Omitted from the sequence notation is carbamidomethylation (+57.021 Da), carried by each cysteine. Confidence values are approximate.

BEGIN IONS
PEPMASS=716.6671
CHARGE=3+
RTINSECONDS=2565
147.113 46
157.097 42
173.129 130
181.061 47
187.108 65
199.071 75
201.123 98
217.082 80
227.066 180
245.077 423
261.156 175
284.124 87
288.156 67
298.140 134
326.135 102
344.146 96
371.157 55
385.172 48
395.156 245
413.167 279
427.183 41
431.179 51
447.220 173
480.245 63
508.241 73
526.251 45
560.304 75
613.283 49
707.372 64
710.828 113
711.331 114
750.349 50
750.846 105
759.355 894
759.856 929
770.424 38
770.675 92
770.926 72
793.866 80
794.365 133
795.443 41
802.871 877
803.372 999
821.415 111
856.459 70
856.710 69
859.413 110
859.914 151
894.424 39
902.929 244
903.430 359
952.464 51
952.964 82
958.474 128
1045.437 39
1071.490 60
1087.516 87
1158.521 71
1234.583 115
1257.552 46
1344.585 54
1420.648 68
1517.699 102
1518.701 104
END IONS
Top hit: EDVSISPGEFEHNFLGENK
Confidence in the match: 99%
Mods: none
Error: -0.6 ppm
Intensity explained: 85%
Cleavages seen: 15 of 18
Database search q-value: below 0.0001
Source protein: M-phase phosphoprotein 9 (MPHOSPH9, Q99550)
Species: Homo sapiens
Observed mass: 2146.979 Da
Labelled peaks: 147.113 y1 | 261.156 y2 | 447.220 y4 | 560.304 y5 | 707.372 y6 | 821.415 y7 | 958.474 y8 | 1087.516 y9 | 1234.583 y10 | 1420.648 y12 | 710.828 y12++ | 1517.699 y13 | 759.355 y13++ | 802.871 y14++ | 859.413 y15++ | 902.929 y16++ | 952.464 y17++ | 245.077 b2 | 344.146 b3 | 431.179 b4 | 750.349 y13-H2O++ | 750.846 y13-NH3++ | 793.866 y14-H2O++ | 794.365 y14-NH3++ | 227.066 b2-H2O | 326.135 b3-H2O | 413.167 b4-H2O | 526.251 b5-H2O | 613.283 b6-H2O | 217.082 a2 | 173.129 int. SI-CO | 187.108 int. VS | 201.123 int. SI | 284.124 int. PGE | 288.156 int. SIS | 371.157 int. SPGE | 711.331 y12++ isotope | 759.856 y13++ isotope | 803.372 y14++ isotope | 859.914 y15++ isotope | 903.430 y16++ isotope | 952.964 y17++ isotope | 1518.701 y13 isotope

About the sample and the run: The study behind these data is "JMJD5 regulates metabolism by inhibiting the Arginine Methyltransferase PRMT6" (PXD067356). Organisms in this study: Homo sapiens and Mus musculus. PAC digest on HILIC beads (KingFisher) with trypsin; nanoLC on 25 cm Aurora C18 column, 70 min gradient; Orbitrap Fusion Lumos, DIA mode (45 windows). Protease for the digest: trypsin. Tandem mass spectra were obtained on Orbitrap Fusion Lumos by means of HCD fragmentation.